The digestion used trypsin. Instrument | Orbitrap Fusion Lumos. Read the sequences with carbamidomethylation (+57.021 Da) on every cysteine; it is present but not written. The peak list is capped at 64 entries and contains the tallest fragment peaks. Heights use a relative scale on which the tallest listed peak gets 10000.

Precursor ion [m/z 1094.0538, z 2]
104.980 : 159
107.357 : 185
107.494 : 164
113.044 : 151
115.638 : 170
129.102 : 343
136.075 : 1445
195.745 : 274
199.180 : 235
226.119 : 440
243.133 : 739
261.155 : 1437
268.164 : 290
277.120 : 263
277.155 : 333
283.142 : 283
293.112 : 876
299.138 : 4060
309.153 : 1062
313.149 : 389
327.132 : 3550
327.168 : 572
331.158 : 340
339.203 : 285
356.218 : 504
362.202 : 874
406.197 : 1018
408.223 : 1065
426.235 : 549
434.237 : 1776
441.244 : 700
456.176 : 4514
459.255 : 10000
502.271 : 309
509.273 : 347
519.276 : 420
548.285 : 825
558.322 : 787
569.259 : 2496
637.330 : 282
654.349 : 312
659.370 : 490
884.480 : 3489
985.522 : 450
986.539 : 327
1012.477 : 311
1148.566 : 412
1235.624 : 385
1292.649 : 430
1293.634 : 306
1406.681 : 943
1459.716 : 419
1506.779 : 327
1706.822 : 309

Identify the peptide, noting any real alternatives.
YYELIVNGSYTPQTVPTGGK
Confidence: 99%

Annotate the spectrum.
[(261.155, "y3"), (362.202, "y4"), (459.255, "y5"), (558.322, "y6"), (659.370, "y7"), (884.480, "y9"), (985.522, "y10"), (1235.624, "y12"), (1292.649, "y13"), (1406.681, "y14"), (327.132, "b2"), (456.176, "b3"), (569.259, "b4"), (129.102, "y1-H2O"), (441.244, "y5-H2O"), (299.138, "a2"), (226.119, "internal PQ"), (243.133, "internal EL"), (293.112, "internal YE"), (313.149, "internal PTGG"), (356.218, "internal ELI"), (406.197, "internal YEL"), (426.235, "internal PQTV"), (519.276, "internal YELI"), (136.075, "immonium Y")]

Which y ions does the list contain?
y3, y4, y5, y6, y7, y9, y10, y12, y13 and y14.

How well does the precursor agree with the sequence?
Calc. m/z 1094.0521, error +1.6 ppm.

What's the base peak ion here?
For m/z 459.255, the assignment is y5: the last 5 residues (PTGGK), charge 1+.